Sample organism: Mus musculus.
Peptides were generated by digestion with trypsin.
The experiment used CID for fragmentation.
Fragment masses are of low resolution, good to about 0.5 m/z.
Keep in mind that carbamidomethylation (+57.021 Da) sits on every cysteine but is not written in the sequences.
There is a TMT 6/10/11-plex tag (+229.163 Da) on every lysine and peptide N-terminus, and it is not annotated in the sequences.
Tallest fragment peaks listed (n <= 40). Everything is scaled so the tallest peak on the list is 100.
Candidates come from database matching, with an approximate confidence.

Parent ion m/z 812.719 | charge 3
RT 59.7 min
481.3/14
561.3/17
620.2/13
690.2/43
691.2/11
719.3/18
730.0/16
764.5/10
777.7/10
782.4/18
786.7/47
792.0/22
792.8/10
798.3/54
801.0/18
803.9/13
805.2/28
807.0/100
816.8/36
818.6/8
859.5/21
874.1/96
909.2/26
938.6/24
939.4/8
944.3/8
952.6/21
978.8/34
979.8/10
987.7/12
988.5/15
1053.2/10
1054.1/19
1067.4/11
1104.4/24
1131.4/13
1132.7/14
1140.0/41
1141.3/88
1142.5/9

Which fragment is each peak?
y5 (620.2), y6 +V (719.3), y7 +V (818.6), y9 +YC (1141.3), y13^2+ (816.8), y14^2+ +D (874.1), y15^2+ +E (938.6), y17^2+ +TE (1053.2), b3 +TTE (561.3), b4 +E (690.2), b5 +D (805.2), b6^2+ +R (481.3), b8 +GN (1132.7), b10^2+ +YY (730.0), b12^2+ +CV (859.5), b13^2+ +V (909.2), b14^2+ +S (952.6), b15^2+ +A (987.7), b17^2+ +WT (1131.4), b6-NH3 (944.3), a8 (1104.4), p-H2O^3+ (807.0), b4 isotope (691.2), y9 isotope (1142.5)

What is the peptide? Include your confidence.
TTEEDRGNYYCVVSAWTR
Match probability: 99%